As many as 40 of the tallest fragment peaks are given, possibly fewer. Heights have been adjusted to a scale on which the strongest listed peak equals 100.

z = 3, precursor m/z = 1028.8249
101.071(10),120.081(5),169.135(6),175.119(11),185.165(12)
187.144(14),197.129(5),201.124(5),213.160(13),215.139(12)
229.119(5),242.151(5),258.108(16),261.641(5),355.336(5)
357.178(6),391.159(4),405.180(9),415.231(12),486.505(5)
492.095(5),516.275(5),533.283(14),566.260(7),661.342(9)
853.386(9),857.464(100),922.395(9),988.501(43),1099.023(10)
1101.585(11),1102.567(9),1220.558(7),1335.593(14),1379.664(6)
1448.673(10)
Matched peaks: {"175.119": "y1 +R", "533.283": "y4 +PNF", "661.342": "y6 +GA", "857.464": "y8 +PV", "988.501": "y9 +M", "1101.585": "y10 +I", "213.160": "b2 +IV", "1220.558": "b12", "1335.593": "b13 +D", "1448.673": "b14 +I", "853.386": "b16(2+) +QE", "185.165": "a2", "169.135": "PV-CO internal", "197.129": "PV internal", "201.124": "DI-CO internal", "229.119": "DI internal", "242.151": "IQ internal", "258.108": "QE internal", "357.178": "DIQ internal", "101.071": "imm Q", "120.081": "imm F"}
Candidate: IVNGGEHADNNVDIQEFMIMPVGAPNFR
Conf.: probable, 90%
Elemental formula: C134H206N38O42S2
Calculated monoisotopic mass: 3083.4593 Da
Bonds covered: 11 of 27
Source protein: Enolase (eno, P37869)
Precursor neutral mass: 3083.453 Da
Cleavage: one end was not made by the enzyme

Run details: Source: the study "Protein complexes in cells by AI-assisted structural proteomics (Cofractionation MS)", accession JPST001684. Species of origin: Bacillus subtilis subsp. subtilis str. 168. The sample: strain: 168. The digestion used trypsin. MS instrument: Q Exactive.